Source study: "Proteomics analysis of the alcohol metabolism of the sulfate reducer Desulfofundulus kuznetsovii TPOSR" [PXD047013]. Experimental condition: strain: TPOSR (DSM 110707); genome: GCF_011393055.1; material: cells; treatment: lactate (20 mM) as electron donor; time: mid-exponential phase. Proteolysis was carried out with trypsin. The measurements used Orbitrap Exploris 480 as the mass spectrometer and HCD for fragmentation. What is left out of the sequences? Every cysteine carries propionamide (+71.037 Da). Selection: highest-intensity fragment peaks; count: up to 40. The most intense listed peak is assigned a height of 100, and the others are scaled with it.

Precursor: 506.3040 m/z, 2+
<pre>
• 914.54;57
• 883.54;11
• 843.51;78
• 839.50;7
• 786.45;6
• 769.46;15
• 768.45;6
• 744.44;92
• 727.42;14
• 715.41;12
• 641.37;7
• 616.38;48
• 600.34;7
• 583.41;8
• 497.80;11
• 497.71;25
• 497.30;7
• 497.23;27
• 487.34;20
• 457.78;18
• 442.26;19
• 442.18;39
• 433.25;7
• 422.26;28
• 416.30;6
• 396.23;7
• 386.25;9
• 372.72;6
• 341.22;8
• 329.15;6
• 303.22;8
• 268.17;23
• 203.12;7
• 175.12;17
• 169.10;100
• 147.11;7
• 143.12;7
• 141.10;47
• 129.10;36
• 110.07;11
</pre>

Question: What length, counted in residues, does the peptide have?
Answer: Length: 9 residues.

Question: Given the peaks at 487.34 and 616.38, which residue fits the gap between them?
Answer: The gap is 129.04, which matches glutamate (E), residue mass 129.04.

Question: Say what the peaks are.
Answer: 147.11: y1; 303.22: y2; 416.30: y3; 487.34: y4; 616.38: y5; 744.44: y6; 372.72: y6++; 843.51: y7; 422.26: y7++; 914.54: y8; 457.78: y8++; 169.10: b2; 268.17: b3; 396.23: b4; 433.25: b8++; 129.10: y1-H2O; 141.10: a2; 497.30: prec-H2O++; 329.15: int. QEA

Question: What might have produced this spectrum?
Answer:
1) PAVQEAIRK, probability 99%